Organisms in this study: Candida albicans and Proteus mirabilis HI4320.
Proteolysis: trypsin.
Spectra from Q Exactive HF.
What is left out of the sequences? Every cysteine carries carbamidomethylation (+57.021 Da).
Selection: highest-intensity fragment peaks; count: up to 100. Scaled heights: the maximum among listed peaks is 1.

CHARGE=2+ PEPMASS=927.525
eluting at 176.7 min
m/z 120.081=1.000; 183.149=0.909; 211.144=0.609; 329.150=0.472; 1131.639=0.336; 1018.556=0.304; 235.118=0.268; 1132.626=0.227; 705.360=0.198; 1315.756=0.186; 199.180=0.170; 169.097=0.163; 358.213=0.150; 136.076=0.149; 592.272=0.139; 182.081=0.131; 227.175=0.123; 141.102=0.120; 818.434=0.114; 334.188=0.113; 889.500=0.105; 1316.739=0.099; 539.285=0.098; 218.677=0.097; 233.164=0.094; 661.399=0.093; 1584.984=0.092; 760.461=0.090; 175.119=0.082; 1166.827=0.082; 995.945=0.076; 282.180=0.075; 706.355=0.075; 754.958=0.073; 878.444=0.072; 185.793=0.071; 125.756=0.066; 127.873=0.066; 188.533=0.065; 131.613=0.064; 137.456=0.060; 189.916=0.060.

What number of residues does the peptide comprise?
Residues: 16.

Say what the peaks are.
y1 182.081 | y2 329.150 | y4 539.285 | b2 227.175 | b6 661.399 | b7 760.461 | b9 1018.556 | b10 1131.639 | b12 1315.756 | a2 199.180 | int. AP-CO 141.102 | int. AP 169.097 | int. LP-CO 183.149 | int. LP 211.144 | int. PH 235.118 | int. IAP 282.180 | int. PHV 334.188 | int. PIF 358.213 | int. PHVEE 592.272 | F immonium 120.081 | Y immonium 136.076

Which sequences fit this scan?
LISLPHVEELIAPIFY
Posterior probability: 0.99
Lower-ranked matches: -

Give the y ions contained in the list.
y1, y2 and y4.

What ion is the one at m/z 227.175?
m/z 227.175 is b2: the first 2 residues (LI), charge 1+.

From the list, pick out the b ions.
b2, b6, b7, b9, b10 and b12.